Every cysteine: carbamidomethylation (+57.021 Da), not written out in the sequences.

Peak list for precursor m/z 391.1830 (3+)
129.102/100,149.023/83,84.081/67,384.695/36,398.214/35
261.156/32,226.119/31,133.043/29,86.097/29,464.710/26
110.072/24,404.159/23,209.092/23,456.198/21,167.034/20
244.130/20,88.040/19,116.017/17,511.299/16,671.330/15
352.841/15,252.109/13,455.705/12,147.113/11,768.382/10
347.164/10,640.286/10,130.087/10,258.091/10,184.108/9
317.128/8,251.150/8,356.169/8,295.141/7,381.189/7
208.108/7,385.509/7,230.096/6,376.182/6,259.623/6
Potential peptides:
1) DKCPCIHNK | 99%
PTMs: only the fixed ones
Chemical formula: C47H78N16O15S2
Precursor error: -0.2 ppm
Intensity explained: 74%
Cleavages seen: 8 of 8
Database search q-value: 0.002
Protein's organism: Mus musculus
Specificity: one end was not made by the enzyme
Stretches of unproven order: none
Identified fragments: K-NH3 immonium 84.081, L/I immonium 86.097, a1 88.040, H immonium 110.072, y1-H2O 129.102, y1-NH3 130.087, C(cam) immonium 133.043, y1 147.113, b2-H2O 226.119, int. CP-CO 230.096, b2 244.130, int. IH 251.150, int. HN 252.109, int. CP 258.091, y2 261.156, y8(3+) 352.841, y6-NH3(2+) 376.182, y3-NH3 381.189, y6(2+) 384.695, prec-NH3(3+) 385.509, y3 398.214, b3 404.159, b7(2+) 456.198, y7(2+) 464.710, y4 511.299, y5 671.330, y6 768.382

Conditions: Sample origin: Mus musculus. Sample conditions: strain: C57BL/6N; material: colonic mucus, MUC2 gel band; genotype: wild type. Digested with trypsin. Setup: Q Exactive HF, HCD.